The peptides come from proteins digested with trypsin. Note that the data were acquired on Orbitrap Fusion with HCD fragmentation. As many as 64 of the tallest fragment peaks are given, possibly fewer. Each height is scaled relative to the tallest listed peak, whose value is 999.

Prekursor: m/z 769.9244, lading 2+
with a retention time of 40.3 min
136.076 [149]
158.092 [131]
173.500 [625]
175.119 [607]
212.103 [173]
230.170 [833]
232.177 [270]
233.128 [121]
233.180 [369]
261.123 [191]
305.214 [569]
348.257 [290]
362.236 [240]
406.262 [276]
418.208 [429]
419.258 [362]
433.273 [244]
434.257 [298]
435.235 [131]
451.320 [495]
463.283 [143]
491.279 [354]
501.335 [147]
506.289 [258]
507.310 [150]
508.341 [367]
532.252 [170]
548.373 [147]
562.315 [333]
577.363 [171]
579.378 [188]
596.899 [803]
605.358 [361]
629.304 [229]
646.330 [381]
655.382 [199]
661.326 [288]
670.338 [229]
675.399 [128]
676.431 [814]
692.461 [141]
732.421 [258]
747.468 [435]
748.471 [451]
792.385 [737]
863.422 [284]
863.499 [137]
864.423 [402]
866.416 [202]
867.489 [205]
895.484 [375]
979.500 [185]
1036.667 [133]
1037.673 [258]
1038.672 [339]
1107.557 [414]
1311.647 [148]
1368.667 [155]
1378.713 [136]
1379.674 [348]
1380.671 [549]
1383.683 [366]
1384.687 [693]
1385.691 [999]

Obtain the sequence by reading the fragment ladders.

From precursor m/z 769.9244 and charge 2+, the neutral mass comes to 1537.834 Da.

y series read C-terminus first; origin at water plus a proton (19.018):
y1 451.320: +432.302 = K(+304.21)
y2 508.341: +57.021 = G
y3 579.378: +71.037 = A
y4 676.431: +97.053 = P
y5 747.468: +71.037 = A
Interval from the last y ion to the full peptide (MH+): 791.37 = unidentified residues

Start at 1.007 (a proton) and follow the b series from the N-terminus:
b1 362.236: +361.229 = G with the terminal +304.21
b2 491.279: +129.043 = E
b4 792.385: +301.106 = a gap that fits D + W (order open)
b5 863.422: +71.037 = A

So far the sequence reads [TMTpro]-GE<gap 301.106>APAGK[TMTpro], with masses in place of the unread parts.

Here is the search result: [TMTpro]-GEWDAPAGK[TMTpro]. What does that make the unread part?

WD weighs 301.106, for the gap of 301.106.
The peptide's calculated mass is 1537.839 Da.

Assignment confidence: very high
Annotation: 305.21: intact tag | 362.24: b_1 | 451.32: y_1 | 463.28: a_2 | 491.28: b_2 | 508.34: y_2 | 579.38: y_3 | 676.43: y_4 | 747.47: y_5 | 792.39: b_4 | 863.42: b_5